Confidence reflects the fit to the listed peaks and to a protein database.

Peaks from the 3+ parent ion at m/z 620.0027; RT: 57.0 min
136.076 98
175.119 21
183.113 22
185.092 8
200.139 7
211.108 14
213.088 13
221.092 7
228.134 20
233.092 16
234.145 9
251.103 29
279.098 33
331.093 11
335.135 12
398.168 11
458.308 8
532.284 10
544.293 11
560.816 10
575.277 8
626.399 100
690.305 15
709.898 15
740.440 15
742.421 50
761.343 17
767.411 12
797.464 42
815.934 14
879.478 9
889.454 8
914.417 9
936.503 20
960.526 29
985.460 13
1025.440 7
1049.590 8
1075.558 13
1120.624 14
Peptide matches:
* LNPDGGAIALGHPLGATGAR (confidence 0.99)
PTMs: none
Molecular formula: C80H132N26O25
Monoisotopic mass: 1856.9857 Da
Mass error: +0.3 ppm
Cleavages seen: 10 of 19
Protein: Acetyl-CoA acetyltransferase (Pden_3226, A1B713)
Neutral mass: 1856.986 Da
Residues the ladder does not order: L1-N2, G5-I8, P13-L14, G15-A19
Peak identities: y_1 = 175.119, y_6 = 532.284, y_8 = 742.421, y_9 = 879.478, y_10 = 936.503, y_11 = 1049.590, y_12 = 1120.624, y_12²⁺ = 560.816, y_16²⁺ = 709.898, y_17²⁺ = 767.411, y_18²⁺ = 815.934, y_18³⁺ = 544.293, b_2 = 228.134, b_2-NH3 = 211.108, a_2 = 200.139, int(PDGGA) = 398.168
Further peaks fit a co-eluting peptide: YDYGNPAALVR (2+, m/z 619.81): b_2 = 279.098, y_4 = 458.308, y_6 = 626.399, y_7 = 740.440, y_8 = 797.464, y_9 = 960.526, y_10 = 1075.558

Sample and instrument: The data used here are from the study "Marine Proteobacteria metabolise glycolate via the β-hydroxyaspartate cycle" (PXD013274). Sample: Paracoccus denitrificans PD1222. Sample details: strain: PD1222; material: cells; time: mid-exponential phase; extract: SDS lysate, tryptic peptides (SP3). Proteolytic enzyme: trypsin. Instrument of acquisition: Q Exactive.